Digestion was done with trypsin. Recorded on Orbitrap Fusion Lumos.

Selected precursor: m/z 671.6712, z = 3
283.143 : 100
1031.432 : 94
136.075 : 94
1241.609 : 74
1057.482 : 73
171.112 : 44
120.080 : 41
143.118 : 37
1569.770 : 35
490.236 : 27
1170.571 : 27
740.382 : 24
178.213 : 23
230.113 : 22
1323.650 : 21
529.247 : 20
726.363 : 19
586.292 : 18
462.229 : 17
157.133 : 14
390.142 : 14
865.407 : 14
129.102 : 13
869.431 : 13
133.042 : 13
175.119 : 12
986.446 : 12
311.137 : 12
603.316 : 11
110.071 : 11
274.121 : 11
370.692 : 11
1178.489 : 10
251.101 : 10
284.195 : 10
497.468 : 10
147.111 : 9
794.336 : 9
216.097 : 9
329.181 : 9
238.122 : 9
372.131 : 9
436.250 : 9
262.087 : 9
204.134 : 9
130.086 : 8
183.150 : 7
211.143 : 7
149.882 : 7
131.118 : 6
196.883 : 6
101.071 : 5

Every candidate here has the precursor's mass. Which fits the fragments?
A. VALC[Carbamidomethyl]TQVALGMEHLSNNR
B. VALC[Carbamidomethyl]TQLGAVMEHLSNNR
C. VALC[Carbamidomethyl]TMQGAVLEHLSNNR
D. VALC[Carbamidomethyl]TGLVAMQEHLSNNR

A

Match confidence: very high, 99%
Ion assignments: imm. Q (101.071), imm. H (110.071), imm. C(cam) (133.042), a2 (143.118), b2 (171.112), y1 (175.119), TQ internal (230.113), C[Carbamidomethyl]T internal (262.087), LC[Carbamidomethyl] internal (274.121), b3 (284.195), TQV internal (329.181), y6++ (370.692), C[Carbamidomethyl]TQ-H2O internal (372.131), C[Carbamidomethyl]TQ internal (390.142), y4 (490.236), y9++ (529.247), y5-NH3 (586.292), y5 (603.316), y13-NH3++ (726.363), y6 (740.382), y15++ (865.407), y7 (869.431), y9 (1057.482), y10 (1170.571), y11 (1241.609), y12-NH3 (1323.650), y14 (1569.770)